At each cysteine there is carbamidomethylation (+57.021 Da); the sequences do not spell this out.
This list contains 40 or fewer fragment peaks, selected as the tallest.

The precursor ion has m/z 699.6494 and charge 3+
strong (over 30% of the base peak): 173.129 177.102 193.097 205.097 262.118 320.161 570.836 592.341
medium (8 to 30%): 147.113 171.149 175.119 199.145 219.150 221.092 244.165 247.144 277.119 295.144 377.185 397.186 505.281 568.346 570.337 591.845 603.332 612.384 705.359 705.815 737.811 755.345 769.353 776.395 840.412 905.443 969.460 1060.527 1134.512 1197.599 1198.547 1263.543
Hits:
- GFGYVVFENDEAAEKM(ox)M(ox)K (90%)
Mods: oxidation on M16 and oxidation on M17 | Monoisotopic mass: 2095.9231 Da | Error: +1.6 ppm | Bond coverage: 6 of 17 | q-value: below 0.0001 | Neutral mass: 2095.926 Da | Residues whose order the peaks leave open: G1-F2, Y4-V6, F7-A12, A13-K15
What each peak is:
y1 147.113
a2 177.102
b2 205.097
y3++ 221.092
b3 262.118
y2-NH3 277.119
int(GYV) 320.161
y3-CH4SO 377.185
y4-CH4SO 505.281
y6-CH4SO 705.359
y12-CH4SO++ 705.815
y12++ 737.811
y6 769.353
y7-CH4SO 776.395
y8-CH4SO 905.443
y10-CH4SO 1134.512
y11-CH4SO 1263.543

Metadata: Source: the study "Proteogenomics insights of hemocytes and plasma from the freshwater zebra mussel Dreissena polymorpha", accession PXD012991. The sample under study is from Dreissena polymorpha. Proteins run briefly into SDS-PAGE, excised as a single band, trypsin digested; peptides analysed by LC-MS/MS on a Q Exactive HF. Digestion was done with trypsin.